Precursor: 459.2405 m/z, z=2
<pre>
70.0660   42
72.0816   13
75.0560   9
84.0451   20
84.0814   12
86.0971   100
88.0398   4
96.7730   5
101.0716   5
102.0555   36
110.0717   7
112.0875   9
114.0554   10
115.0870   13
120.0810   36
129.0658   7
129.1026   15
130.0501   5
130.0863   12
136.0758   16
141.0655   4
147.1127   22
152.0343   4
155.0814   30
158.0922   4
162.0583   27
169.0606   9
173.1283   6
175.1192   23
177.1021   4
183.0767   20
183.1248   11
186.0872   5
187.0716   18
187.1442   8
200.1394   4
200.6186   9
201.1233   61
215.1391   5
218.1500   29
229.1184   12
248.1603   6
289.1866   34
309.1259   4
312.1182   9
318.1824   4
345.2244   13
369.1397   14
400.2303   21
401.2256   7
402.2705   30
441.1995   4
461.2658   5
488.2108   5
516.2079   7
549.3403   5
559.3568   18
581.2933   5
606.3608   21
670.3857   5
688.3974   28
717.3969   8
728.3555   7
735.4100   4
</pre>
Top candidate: (-17.03)-QAEGFLAAK (confidence 99%)
Modifications: cyclisation to pyroglutamate on the N-terminus
Chemical formula: C42H64N10O13
Monoisotopic mass: 916.4654 Da
Bonds covered: 7 of 8
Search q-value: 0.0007
Neutral mass: 916.466 Da
Order not shown by the fragments: Q1-A2
Assignments:
* 86.0971 = imm. L/I
* 201.1233 = y2-NH3
* 120.0810 = imm. F
* 102.0555 = imm. E
* 289.1866 = y3
* 155.0814 = a2
* 402.2705 = y4
* 218.1500 = y2
* 147.1127 = y1
* 606.3608 = y6
* 183.0767 = b2
* 84.0451 = a1
* 187.0716 = int EG
* 129.1026 = y1-H2O
* 369.1397 = b4
* 130.0863 = y1-NH3
* 84.0814 = imm. K-NH3
* 312.1182 = b3
* 169.0606 = int EG-H2O
* 717.3969 = y7-H2O
* 516.2079 = b5
* 101.0716 = imm. Q
* 549.3403 = y5
* 488.2108 = a5
* 318.1824 = int GFL
* 200.1394 = y2-H2O
* 735.4100 = y7

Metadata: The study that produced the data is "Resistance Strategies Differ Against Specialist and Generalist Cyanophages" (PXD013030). Recorded for this sample: organism: Synechococcus; treatment: cyanophage infection. Enzyme used for proteolysis: trypsin. MS/MS on Q Exactive, fragmentation by HCD.